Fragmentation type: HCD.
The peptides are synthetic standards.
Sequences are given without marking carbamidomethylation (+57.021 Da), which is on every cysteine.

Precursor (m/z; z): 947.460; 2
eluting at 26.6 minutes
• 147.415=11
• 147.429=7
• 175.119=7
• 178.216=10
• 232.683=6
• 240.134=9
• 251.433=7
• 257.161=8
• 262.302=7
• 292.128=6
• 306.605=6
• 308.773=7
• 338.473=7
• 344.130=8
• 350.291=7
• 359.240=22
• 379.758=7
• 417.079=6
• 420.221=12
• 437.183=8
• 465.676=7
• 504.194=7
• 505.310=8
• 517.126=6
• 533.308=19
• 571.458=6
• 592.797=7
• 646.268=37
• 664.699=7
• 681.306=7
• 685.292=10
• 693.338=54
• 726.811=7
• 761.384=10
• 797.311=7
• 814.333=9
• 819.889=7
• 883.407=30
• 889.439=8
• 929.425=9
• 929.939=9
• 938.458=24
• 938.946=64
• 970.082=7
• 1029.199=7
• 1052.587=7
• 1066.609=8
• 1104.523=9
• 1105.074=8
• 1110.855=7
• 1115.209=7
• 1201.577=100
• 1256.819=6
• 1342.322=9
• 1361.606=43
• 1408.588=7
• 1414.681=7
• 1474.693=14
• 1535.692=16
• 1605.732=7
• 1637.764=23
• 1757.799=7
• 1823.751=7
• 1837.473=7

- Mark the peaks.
  - y1, 175.119
- y3, 359.240
- y7, 761.384
- y8, 889.439
- y10, 1104.523
- y11, 1201.577
- y12, 1361.606
- y12(2+), 681.306
- y13, 1474.693
- y14, 1637.764
- y15(2+), 883.407
- b2, 257.161
- b3, 420.221
- b4, 533.308
- b5, 693.338
- b13, 1535.692
- b2-NH3, 240.134
- a4, 505.310
- prec-H2O(2+), 938.458
- prec-NH3(2+), 938.946
- internal QY, 292.128
- internal YLC, 437.183

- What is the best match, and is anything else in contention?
  KQYLCPSQQSAEDLAR
How sure: 99%

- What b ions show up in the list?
  b2, b3, b4, b5 and b13.

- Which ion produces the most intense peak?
  mz=1201.577; ion=y11; description=the last 11 residues (PSQQSAEDLAR), charge 1+

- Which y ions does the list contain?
  y1, y3, y7, y8, y10, y11, y12, y13, y14 and y15.